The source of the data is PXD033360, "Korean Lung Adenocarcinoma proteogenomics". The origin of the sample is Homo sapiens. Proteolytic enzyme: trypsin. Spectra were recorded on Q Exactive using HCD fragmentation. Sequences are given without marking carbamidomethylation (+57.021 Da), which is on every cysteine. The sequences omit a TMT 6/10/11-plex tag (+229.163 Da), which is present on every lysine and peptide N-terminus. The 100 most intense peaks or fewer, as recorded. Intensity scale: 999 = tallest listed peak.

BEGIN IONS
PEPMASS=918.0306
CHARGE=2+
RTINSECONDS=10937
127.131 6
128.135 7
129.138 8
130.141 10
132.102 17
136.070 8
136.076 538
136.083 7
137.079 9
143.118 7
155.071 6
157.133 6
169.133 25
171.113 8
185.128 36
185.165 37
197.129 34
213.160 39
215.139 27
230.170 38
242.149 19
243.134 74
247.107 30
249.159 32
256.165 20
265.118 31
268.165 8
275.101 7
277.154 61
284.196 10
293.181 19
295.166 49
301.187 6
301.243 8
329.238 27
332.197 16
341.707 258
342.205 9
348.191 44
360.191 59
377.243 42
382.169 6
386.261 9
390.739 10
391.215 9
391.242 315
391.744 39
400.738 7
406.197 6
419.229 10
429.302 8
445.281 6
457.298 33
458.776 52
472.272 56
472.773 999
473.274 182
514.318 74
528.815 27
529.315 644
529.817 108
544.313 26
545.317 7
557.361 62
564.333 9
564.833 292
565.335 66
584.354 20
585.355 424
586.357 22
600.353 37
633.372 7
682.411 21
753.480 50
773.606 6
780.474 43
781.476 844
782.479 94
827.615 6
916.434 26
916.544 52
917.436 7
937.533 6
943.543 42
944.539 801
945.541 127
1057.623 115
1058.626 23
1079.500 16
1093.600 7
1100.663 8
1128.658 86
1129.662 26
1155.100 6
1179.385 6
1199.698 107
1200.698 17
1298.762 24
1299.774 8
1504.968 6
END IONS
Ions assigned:
  132.102 y1
  295.166 y2
  329.238 b1
  386.261 b2
  457.298 b3
  514.318 b4
  585.355 b5
  682.411 b6
  781.476 b7
  944.539 b8
  1057.623 b9
  1128.658 b10
  1199.698 b11
  1298.762 b12
  277.154 y2-H2O
  406.197 y3-H2O
  301.243 a1
  429.302 a3
  557.361 a5
  753.480 a7
  916.544 a8
  1100.663 a10
  143.118 internal-AV-CO
  157.133 internal-LA-CO
  169.133 internal-PV-CO
  171.113 internal-AV
  185.128 internal-LA
  185.165 internal-VL-CO
  197.129 internal-PV
  213.160 internal-VL
  215.139 internal-LE-CO
  242.149 internal-AAV
  243.134 internal-LE
  256.165 internal-LAA
  268.165 internal-APV
  284.196 internal-AVL
  342.205 internal-VLE
  348.191 internal-YLA
  360.191 internal-PVY
  419.229 internal-YLAA
  473.274 internal-PVYL
  544.313 internal-PVYLA
  136.076 imm Y
  230.170 intact tag
  127.131 reporter
  128.135 reporter
  129.138 reporter
  130.141 reporter
  137.079 imm Y isotope
  545.317 internal-PVYLA isotope
  586.357 b5 isotope
  782.479 b7 isotope
  945.541 b8 isotope
  1058.626 b9 isotope
  1129.662 b10 isotope
  1200.698 b11 isotope
  1299.774 b12 isotope
Putative IDs: {"VGAGAPVYLAAVLEYL": "99%"}
PTMs: only the fixed ones; Theoretical neutral mass: 1834.0443 Da; Intensity explained: 57%; Backbone bonds with an ion: 14 of 15; Measured neutral mass: 1834.047 Da; Termini: one end was not made by the enzyme